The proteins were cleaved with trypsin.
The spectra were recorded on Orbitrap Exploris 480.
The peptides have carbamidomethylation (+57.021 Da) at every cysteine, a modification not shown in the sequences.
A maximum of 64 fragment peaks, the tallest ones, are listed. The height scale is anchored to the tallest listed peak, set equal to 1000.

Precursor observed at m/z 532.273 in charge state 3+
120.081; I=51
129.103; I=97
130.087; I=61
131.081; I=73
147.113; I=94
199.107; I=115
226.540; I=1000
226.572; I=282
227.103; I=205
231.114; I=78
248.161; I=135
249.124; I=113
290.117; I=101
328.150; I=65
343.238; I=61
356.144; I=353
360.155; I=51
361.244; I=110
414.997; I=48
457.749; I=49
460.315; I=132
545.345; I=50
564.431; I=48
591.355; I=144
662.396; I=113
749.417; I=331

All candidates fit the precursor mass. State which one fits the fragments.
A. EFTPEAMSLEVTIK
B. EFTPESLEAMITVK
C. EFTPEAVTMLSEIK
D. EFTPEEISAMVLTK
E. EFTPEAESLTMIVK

D, namely EFTPEEISAMVLTK. The counts of b and y ions that match are 3 for A, 4 for B, 1 for C, 7 for D and 2 for E.

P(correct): 99%
Explained peaks: 120.081: Imm-F, 129.103: y_1-H2O, 130.087: y_1-NH3, 147.113: y_1, 248.161: y_2, 249.124: a_2, 290.117: SAM internal, 328.150: TPE internal, 343.238: y_3-H2O, 356.144: PEE internal, 360.155: b_3-H2O, 361.244: y_3, 460.315: y_4, 591.355: y_5, 662.396: y_6, 749.417: y_7